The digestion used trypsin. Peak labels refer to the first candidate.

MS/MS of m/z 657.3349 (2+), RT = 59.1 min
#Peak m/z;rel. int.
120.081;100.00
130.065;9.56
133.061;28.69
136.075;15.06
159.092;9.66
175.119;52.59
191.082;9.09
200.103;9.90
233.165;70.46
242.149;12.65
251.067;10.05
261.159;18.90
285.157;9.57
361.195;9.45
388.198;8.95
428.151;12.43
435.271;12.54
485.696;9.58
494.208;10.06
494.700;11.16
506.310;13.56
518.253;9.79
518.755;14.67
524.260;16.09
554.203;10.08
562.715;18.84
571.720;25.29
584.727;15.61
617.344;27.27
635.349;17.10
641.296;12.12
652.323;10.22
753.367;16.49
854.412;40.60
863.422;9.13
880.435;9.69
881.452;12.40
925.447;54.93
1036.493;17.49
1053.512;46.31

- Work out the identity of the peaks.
  120.081 immonium F; 136.075 immonium Y; 159.092 immonium W; 175.119 y_1; 200.103 QA internal; 233.165 a_2; 242.149 LQ internal; 261.159 b_2; 361.195 y_2; 518.253 y_8-H2O++; 524.260 y_3; 652.323 y_4; 753.367 y_5; 854.412 y_6; 925.447 y_7; 1036.493 y_8-NH3; 1053.512 y_8

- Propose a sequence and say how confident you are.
  FLQATTQYWR
Estimated probability: 0.99
Alternative assignments: -

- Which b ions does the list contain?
  b2.

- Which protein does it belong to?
  Glucoamylase (GCM10007049_21970, A0A918PZX9, Echinicola pacifica), residues 199 to 208.

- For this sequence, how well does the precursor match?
  Error -0.9 ppm vs. calculated m/z 657.3355.